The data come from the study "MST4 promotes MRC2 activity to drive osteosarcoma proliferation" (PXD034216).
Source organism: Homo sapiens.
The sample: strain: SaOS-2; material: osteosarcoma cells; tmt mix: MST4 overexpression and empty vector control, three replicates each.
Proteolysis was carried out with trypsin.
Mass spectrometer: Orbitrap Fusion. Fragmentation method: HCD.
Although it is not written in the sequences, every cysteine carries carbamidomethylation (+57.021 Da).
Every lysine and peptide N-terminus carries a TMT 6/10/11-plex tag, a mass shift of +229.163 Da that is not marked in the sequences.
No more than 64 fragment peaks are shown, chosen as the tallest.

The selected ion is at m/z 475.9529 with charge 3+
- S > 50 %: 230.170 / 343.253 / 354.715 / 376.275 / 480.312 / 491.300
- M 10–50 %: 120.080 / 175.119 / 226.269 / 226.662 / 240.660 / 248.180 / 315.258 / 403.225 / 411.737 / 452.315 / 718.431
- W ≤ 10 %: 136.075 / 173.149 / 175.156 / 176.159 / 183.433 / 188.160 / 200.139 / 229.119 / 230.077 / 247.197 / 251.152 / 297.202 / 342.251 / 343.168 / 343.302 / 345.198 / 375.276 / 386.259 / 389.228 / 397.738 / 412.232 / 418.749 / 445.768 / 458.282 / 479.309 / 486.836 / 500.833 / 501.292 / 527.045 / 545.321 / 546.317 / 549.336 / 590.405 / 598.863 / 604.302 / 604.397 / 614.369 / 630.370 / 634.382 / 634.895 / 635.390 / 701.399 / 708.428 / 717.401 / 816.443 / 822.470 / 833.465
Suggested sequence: IHLDNLDK (firm, 99%)
PTMs: only the fixed ones
Chemical formula: C58[13C]8H110N14[15N]2O18
Precursor mass error: -1.7 ppm
Matched intensity: 70%
Bond coverage: 7 of 7
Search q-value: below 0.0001
Organism: Homo sapiens
Ions assigned: b2 = 480.312; tag ion = 230.170; y1 = 376.275; b1 = 343.253; b4 2+ = 354.715; y2 = 491.300; b2 2+ = 240.660; a1 = 315.258; b5-NH3 2+ = 403.225; b5 2+ = 411.737; a2 = 452.315; y4 = 718.431; b5 = 822.470; y3 = 604.397; b4 = 708.428; y5 = 833.465; b3 2+ = 297.202; internal-HL = 251.152; internal-LD = 229.119; y5-NH3 = 816.443; y4-NH3 = 701.399; internal-DN = 230.077